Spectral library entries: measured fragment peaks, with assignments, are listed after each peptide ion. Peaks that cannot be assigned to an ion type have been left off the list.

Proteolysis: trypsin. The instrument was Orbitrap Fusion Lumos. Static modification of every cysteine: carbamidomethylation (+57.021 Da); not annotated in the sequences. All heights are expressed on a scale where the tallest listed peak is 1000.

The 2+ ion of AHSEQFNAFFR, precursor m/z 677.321
m/z 101.070: 13 [imm Q]
m/z 110.071: 203 [imm H]
m/z 120.081: 49 [imm F]
m/z 158.092: 30 [y1-NH3]
m/z 175.119: 103 [y1]
m/z 181.108: 190 [a2]
m/z 209.103: 575 [b2]
m/z 225.098: 45 [int. HS]
m/z 278.125: 71 [b3-H2O]
m/z 296.134: 78 [b3]
m/z 305.161: 38 [y2-NH3]
m/z 345.138: 17 [int. SEQ]
m/z 354.142: 19 [int. HSE]
m/z 469.254: 27 [y3]
m/z 540.290: 28 [y4]
m/z 632.802: 90 [y10-H2O++]
m/z 633.291: 44 [y10-NH3++]
m/z 654.337: 57 [y5]
m/z 801.404: 170 [y6]
m/z 912.434: 28 [y7-NH3]
m/z 929.460: 187 [y7]
m/z 1058.501: 288 [y8]
m/z 1127.525: 120 [y9-H2O]
m/z 1145.533: 1000 [y9]
m/z 1282.594: 151 [y10]
Est. probability: 0.99

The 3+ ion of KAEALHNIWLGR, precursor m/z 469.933
m/z 110.071: 782 [imm H]
m/z 159.091: 126 [imm W]
m/z 173.092: 72 [int. AE-CO]
m/z 175.119: 172 [y1]
m/z 183.113: 98 [b2-NH3]
m/z 200.139: 138 [b2]
m/z 201.086: 167 [int. AE]
m/z 232.140: 157 [y2]
m/z 252.108: 96 [int. HN]
m/z 272.124: 222 [int. AEA]
m/z 328.198: 65 [y3-NH3]
m/z 345.224: 398 [y3]
m/z 382.705: 324 [b7++]
m/z 439.736: 93 [y7-NH3++]
m/z 485.309: 59 [a5]
m/z 496.274: 180 [b5-NH3]
m/z 513.302: 243 [b5]
m/z 531.303: 1000 [y4]
m/z 633.336: 316 [b6-NH3]
m/z 644.388: 559 [y5]
m/z 650.359: 560 [b6]
m/z 741.406: 162 [y6-NH3]
m/z 747.374: 330 [b7-NH3]
m/z 758.429: 999 [y6]
m/z 878.465: 62 [y7-NH3]
m/z 895.488: 950 [y7]
m/z 1079.610: 123 [y9]
m/z 1190.637: 169 [y10-H2O]
m/z 1208.659: 129 [y10]
m/z 1262.668: 126 [y11-NH3]
m/z 1279.689: 395 [y11]
Est. probability: 0.99